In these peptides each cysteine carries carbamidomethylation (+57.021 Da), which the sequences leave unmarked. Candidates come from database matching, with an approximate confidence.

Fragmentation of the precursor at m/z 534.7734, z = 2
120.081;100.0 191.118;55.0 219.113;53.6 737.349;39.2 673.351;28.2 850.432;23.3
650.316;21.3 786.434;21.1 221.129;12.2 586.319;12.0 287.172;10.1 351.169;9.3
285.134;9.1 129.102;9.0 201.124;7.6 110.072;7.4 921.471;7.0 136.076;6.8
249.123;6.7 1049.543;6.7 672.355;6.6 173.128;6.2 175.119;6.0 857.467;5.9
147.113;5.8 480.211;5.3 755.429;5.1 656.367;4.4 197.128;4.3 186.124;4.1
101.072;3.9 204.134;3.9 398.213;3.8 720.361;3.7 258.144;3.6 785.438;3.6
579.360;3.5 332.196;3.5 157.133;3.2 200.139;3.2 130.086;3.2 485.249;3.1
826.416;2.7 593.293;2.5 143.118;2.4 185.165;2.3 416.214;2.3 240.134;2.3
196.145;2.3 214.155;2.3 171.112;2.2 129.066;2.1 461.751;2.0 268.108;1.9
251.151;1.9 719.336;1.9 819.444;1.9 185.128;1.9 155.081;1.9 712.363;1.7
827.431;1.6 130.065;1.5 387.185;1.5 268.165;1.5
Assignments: 120.081 is immonium F, 129.102 is y1-H2O, 130.086 is y1-NH3, 143.118 is internal GL-CO, 147.113 is y1, 157.133 is internal AL-CO, 171.112 is internal GL, 173.128 is internal LS-CO, 185.128 is internal AL, 186.124 is y2-H2O, 191.118 is a2, 201.124 is internal LS, 204.134 is y2, 219.113 is b2, 240.134 is internal LSG-H2O, 258.144 is internal LSG, 287.172 is y3-CH4SO, 332.196 is b3, 351.169 is y3, 387.185 is internal SGLE, 416.214 is y4-CH4SO, 480.211 is y4, 586.319 is y6-CH4SO, 593.293 is y5, 650.316 is y6, 673.351 is y7-CH4SO, 719.336 is y7-H2O, 737.349 is y7, 786.434 is y8-CH4SO, 850.432 is y8, 857.467 is y9-CH4SO, 921.471 is y9
ID: FALSGLEM[Oxidation]GK (99%)
PTMs: oxidation on M8
Elemental formula: C47H77N11O15S
Monoisotopic mass: 1067.5321 Da
Precursor mass error: +0.1 ppm
Explained intensity: 78%
Backbone bonds with an ion: 9 of 9
Protein match: Tenascin N (tnn, F1QSR3)
Location: 753-762
Protein's organism: Danio rerio

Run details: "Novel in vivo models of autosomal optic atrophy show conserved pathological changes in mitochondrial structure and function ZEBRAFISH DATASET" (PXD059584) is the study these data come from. Origin (species): Danio rerio. Enzyme: trypsin. Measurements were performed with Q Exactive as the instrument. Peaks come from MaxQuant's processed lists, in which most multiply charged fragments are given as 1+.